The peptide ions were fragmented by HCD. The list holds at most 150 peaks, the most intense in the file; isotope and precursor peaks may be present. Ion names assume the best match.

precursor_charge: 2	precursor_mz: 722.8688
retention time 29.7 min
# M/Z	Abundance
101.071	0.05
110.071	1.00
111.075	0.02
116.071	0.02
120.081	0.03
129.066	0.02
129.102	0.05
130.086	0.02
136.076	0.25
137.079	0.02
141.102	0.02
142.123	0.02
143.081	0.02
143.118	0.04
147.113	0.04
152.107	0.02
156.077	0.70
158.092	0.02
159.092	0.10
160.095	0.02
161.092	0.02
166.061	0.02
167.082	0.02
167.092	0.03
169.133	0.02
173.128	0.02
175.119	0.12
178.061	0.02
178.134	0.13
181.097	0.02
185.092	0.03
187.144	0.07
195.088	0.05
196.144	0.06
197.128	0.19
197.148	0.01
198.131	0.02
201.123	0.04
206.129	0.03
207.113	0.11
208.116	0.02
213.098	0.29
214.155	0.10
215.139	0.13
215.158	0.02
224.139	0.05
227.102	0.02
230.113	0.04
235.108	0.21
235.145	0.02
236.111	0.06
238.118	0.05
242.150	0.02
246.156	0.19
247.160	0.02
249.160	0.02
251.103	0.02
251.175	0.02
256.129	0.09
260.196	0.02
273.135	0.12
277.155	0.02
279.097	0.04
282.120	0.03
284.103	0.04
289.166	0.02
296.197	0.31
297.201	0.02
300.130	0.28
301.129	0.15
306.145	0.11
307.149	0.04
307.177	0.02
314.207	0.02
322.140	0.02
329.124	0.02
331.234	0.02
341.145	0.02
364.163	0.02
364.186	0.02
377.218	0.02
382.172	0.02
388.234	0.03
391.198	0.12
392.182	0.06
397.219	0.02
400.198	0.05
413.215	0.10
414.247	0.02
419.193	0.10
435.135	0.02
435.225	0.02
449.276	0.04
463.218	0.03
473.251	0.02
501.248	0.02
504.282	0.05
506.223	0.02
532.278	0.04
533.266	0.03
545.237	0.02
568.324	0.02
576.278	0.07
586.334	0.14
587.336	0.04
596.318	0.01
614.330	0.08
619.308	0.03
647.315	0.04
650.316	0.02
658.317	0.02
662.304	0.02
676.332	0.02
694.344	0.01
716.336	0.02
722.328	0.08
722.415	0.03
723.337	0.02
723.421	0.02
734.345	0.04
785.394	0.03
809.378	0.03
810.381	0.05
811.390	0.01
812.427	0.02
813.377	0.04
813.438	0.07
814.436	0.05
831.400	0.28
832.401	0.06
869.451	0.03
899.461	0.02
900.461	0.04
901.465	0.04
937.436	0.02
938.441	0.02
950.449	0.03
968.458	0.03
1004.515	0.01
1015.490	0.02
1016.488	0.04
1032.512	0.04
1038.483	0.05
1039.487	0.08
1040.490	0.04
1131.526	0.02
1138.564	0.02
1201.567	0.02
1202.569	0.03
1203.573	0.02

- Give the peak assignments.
  110.071,H immonium
111.075,H immonium M+1
136.076,Y immonium
137.079,Y immonium M+1
156.077,y1
167.082,PS-H2O internal
173.128,TV-CO internal
185.092,PS internal
187.144,a2
195.088,y2-H2O
197.128,b2-H2O
198.131,b2-H2O M+1
201.123,TV internal
207.113,AY-CO internal
208.116,AY-CO internal M+1
213.098,y2
215.139,b2
235.108,AY internal
236.111,AY internal M+1
238.118,PSA-H2O internal
249.160,YL-CO internal
256.129,PSA internal
273.135,YH-CO internal
277.155,YL internal
282.120,y3-H2O
296.197,b3-H2O
297.201,b3-H2O M+1
300.130,y3
301.129,YH internal
314.207,b3
322.140,SAY internal
364.186,TVY internal
400.198,VYH internal
413.215,y4
419.193,PSAY internal
435.225,b8^2
501.248,TVYH internal
532.278,PSAYL internal
576.278,y5
596.318,b5-H2O
614.330,b5
619.308,PSAYLS internal
647.315,y6
716.336,y7-H2O
734.345,y7
831.400,y8
832.401,y8 M+1
869.451,b8
950.449,y9-H2O
968.458,y9
1004.515,a9
1032.512,b9
1131.526,y10

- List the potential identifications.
  LTVYHPSAYLSGH
Reliability: 99%
Further peaks fit a co-eluting peptide: QLWDSPETAPAAR [z=2] - y1 175.119, b2 242.150, y2 246.156, y4 414.247, y6 586.334, y8 812.427, y9 899.461